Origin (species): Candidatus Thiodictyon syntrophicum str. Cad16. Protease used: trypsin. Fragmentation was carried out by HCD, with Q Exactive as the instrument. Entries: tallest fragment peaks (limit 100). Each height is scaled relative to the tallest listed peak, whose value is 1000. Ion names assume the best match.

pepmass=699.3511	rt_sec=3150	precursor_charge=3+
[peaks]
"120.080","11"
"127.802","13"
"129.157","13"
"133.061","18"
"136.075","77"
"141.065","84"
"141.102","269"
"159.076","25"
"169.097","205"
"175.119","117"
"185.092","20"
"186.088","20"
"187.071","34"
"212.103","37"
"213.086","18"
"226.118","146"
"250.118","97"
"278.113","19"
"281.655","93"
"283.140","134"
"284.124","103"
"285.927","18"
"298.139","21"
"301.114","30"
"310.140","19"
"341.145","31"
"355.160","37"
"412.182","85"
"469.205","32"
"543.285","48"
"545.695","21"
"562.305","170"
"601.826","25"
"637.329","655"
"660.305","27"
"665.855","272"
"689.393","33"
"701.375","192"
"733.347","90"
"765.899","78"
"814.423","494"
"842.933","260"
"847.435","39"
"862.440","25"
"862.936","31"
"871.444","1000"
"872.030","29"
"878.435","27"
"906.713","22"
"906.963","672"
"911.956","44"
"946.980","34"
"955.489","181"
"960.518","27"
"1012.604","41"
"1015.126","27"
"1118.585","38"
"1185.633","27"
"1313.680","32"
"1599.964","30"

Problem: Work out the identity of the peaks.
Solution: 175.12 y1; 562.31 y5; 281.66 y5^2; 601.83 y11^2; 665.86 y13^2; 701.38 y14^2; 765.90 y15^2; 814.42 y16^2; 842.93 y17^2; 871.44 y18^2; 906.96 y19^2; 955.49 y20^2; 637.33 y20^3; 187.07 b2; 284.12 b3; 355.16 b4; 412.18 b5; 469.21 b6; 660.31 y6-NH3; 1313.68 y13-NH3; 862.44 y18-H2O^2; 862.94 y18-NH3^2; 946.98 y20-NH3^2; 159.08 a2; 141.10 internal-PA-CO; 169.10 internal-PA; 185.09 internal-DP-CO; 186.09 internal-AGG; 212.10 internal-GGP; 213.09 internal-DP; 226.12 internal-PAG; 283.14 internal-PAGG; 298.14 internal-PEA; 341.15 internal-DPAG

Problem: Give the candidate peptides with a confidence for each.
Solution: {"ADPAGGPEAGAGLIEIDSSGRR": "confident, 99%"}